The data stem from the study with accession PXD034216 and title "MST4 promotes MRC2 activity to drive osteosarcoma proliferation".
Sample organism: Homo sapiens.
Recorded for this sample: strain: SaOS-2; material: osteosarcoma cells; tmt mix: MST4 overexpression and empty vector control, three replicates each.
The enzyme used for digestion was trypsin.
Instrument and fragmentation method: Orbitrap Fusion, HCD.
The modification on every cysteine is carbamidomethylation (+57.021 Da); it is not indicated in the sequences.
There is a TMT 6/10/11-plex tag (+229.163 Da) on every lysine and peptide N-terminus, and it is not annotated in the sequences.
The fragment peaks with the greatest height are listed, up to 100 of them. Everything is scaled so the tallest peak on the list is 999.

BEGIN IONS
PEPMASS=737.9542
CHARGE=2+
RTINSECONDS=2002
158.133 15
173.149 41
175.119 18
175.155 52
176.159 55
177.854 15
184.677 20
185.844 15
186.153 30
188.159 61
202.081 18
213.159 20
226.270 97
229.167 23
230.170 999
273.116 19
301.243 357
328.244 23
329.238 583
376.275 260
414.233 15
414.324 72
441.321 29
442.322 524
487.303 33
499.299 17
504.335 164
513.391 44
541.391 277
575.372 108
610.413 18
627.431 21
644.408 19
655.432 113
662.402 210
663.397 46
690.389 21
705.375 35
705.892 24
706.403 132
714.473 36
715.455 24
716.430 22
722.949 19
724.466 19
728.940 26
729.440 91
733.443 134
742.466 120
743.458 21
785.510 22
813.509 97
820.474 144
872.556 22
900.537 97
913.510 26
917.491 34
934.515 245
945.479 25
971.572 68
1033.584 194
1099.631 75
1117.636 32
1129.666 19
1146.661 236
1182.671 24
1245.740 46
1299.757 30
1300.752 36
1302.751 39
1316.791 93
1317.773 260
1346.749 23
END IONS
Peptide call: VLVNSASAQK
Probability: 99%
Formula: C59[13C]8H117N15[15N]2O19 | Mass error: +1.2 ppm | Matched intensity: 77% | Source protein: CLIP-associating protein 2 (CLASP2, O75122) | Position in protein: 483-492 | Taxon: Homo sapiens
What each peak is: int(NS) = 202.081, int(LV) = 213.159, tag ion = 230.170, a1 = 301.243, b1 = 329.238, y1 = 376.275, int(LVNS) = 414.233, a2 = 414.324, b2 = 442.322, y2-NH3 = 487.303, y2 = 504.335, a3 = 513.391, b3 = 541.391, y3 = 575.372, b4 = 655.432, y4 = 662.402, a5 = 714.473, parent-H2O 2+ = 728.940, parent-NH3 2+ = 729.440, y5 = 733.443, b5 = 742.466, a6 = 785.510, b6 = 813.509, y6 = 820.474, b7 = 900.537, y7-NH3 = 917.491, y7 = 934.515, b8 = 971.572, y8 = 1033.584, b9 = 1099.631, y9 = 1146.661